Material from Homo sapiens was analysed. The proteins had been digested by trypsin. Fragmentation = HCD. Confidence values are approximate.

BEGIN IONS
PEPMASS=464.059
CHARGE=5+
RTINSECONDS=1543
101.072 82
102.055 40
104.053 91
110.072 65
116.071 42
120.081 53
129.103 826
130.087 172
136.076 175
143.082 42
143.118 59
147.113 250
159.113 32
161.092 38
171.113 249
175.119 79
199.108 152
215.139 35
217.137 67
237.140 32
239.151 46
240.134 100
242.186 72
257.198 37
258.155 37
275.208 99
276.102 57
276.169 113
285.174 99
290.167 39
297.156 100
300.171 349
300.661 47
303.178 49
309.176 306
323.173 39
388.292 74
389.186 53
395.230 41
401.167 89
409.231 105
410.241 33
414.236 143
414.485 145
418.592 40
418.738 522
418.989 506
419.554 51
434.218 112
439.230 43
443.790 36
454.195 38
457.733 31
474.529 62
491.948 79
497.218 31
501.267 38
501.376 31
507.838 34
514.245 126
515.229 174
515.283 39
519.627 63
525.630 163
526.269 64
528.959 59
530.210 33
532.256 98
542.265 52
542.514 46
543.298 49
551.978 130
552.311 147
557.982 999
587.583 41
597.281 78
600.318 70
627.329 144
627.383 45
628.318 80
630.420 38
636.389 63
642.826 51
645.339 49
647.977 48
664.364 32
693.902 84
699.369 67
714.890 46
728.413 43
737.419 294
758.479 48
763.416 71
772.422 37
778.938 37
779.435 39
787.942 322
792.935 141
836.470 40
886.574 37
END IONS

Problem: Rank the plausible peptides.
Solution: QKSMGLPTSDEQKKQEILKK - secure

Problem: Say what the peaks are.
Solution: 147.113 is y_1 | 275.208 is y_2 | 388.292 is y_3 | 501.376 is y_4 | 630.420 is y_5 | 758.479 is y_6 | 886.574 is y_7 | 443.790 is y_7^2 | 507.838 is y_8^2 | 636.389 is y_10^2 | 693.902 is y_11^2 | 737.419 is y_12^2 | 491.948 is y_12^3 | 787.942 is y_13^2 | 525.630 is y_13^3 | 836.470 is y_14^2 | 557.982 is y_14^3 | 532.256 is b_5 | 645.339 is b_6 | 323.173 is b_6^2 | 129.103 is y_1-H2O | 130.087 is y_1-NH3 | 257.198 is y_2-H2O | 627.383 is y_10-H2O^2 | 728.413 is y_12-H2O^2 | 778.938 is y_13-H2O^2 | 779.435 is y_13-NH3^2 | 239.151 is b_2-H2O | 240.134 is b_2-NH3 | 120.081 is b_2-H2O^2 | 514.245 is b_5-H2O | 515.229 is b_5-NH3 | 627.329 is b_6-H2O | 628.318 is b_6-NH3 | 101.072 is a_1 | 276.102 is int(SMG) | 389.186 is int(SMGL) | 401.167 is int(PTSD) | 530.210 is int(PTSDE) | 102.055 is E immonium | 104.053 is M immonium

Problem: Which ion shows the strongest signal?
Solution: m/z 557.982, ion y_14^3, the last 14 residues (PTSDEQKKQEILKK), charge 3+.

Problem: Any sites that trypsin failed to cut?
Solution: The enzyme failed to cut after K2, K13, K14 and K19, giving a count of 4.